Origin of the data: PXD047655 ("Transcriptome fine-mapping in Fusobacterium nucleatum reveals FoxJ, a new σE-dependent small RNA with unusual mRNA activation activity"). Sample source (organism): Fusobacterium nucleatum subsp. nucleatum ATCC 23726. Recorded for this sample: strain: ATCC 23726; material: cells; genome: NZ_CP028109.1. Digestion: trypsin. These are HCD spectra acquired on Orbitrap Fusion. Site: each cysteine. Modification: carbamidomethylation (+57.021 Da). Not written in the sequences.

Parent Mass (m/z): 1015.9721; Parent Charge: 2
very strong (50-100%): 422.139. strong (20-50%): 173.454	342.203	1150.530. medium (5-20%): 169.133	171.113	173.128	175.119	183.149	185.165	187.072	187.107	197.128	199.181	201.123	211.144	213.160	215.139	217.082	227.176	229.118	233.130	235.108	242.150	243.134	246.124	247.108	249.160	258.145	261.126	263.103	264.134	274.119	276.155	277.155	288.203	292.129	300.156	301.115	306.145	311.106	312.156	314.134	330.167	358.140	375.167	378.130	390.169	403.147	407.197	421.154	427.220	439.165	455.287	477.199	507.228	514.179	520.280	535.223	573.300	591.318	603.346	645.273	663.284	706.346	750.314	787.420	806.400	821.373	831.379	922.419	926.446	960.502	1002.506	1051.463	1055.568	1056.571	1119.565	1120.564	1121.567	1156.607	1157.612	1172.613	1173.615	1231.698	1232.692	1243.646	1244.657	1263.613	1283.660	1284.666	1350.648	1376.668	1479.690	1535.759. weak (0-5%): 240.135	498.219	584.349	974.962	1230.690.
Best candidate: QYM(+15.99)LESIVETDDALMEK
Est. probability: 99%
PTMs: oxidation on M3; Elemental formula: C86H139N19O33S2; Theoretical neutral mass: 2029.9224 Da; Error: +3.6 ppm; Share of listed intensity explained: 43%; Backbone bonds with an ion: 14 of 16; Precursor neutral mass: 2029.930 Da
Peak labels: y2-H2O 258.145 | a2 264.134 | b2-H2O 274.119 | y2 276.155 | b2 292.129 | internal DAL 300.156 | internal LES-H2O 312.156 | internal LES 330.167 | internal IVE 342.203 | b3-CH4SO 375.167 | y3-NH3 390.169 | internal TDDA 403.147 | y3 407.197 | b3-H2O 421.154 | b3-NH3 422.139 | b3 439.165 | internal M(+15.99)LES 477.199 | y4 520.280 | b4-NH3 535.223 | y5 591.318 | b5-H2O 663.284 | y6 706.346 | b6-H2O 750.314 | y7 821.373 | y8 922.419 | y9 1051.463 | y10 1150.530 | y11 1263.613 | y12 1350.648 | y13 1479.690